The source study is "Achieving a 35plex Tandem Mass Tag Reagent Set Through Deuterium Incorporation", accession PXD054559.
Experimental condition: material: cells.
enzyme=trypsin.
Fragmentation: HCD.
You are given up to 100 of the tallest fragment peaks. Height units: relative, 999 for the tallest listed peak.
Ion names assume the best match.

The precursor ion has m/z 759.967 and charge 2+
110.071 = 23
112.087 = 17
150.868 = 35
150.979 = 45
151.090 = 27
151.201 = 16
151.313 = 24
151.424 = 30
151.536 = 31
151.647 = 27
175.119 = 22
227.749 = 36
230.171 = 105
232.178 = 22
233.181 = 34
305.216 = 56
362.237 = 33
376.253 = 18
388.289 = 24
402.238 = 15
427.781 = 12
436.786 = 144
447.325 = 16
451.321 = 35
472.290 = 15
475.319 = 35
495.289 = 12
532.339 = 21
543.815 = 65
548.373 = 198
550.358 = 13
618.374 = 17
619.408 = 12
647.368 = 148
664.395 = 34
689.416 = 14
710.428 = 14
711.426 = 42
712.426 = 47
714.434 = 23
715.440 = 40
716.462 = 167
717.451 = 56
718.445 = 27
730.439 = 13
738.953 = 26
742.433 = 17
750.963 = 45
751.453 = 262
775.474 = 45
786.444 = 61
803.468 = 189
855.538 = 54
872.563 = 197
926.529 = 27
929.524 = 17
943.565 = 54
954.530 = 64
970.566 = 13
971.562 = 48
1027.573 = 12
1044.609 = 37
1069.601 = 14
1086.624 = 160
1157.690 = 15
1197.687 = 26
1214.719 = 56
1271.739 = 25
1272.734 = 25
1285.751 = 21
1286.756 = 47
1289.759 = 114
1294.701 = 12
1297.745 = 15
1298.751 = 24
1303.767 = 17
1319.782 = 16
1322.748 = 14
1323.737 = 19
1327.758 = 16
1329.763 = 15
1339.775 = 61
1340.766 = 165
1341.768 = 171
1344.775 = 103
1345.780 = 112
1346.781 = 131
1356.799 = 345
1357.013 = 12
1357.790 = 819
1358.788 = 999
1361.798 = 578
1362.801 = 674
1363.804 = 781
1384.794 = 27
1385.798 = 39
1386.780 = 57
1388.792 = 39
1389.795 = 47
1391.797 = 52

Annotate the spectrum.
112.087	Imm-R-NH3
305.216	tag ion
362.237	b1+
402.238	b5++
436.786	y5++
447.325	a2+
451.321	y1+
475.319	b2+
532.339	b3+
548.373	y2+
619.408	y3+
647.368	b4+
716.462	y4+
750.963	p-H2O++
751.453	p-NH3++
775.474	a5+
786.444	b5-NH3+
803.468	b5+
855.538	y5-NH3+
872.563	y5+
943.565	a7+
954.530	b7-NH3+
970.566	y6-NH3+
971.562	b7+
1044.609	y7+
1157.690	y8+

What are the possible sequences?
- (tmtpro)-GLGDRPAPK(tmtpro) (confidence 0.99)

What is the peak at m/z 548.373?
The identity of the m/z 548.373 peak is y2+: the last 2 residues (PK), charge 1+.

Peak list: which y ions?
y1, y2, y3, y4, y5, y7 and y8.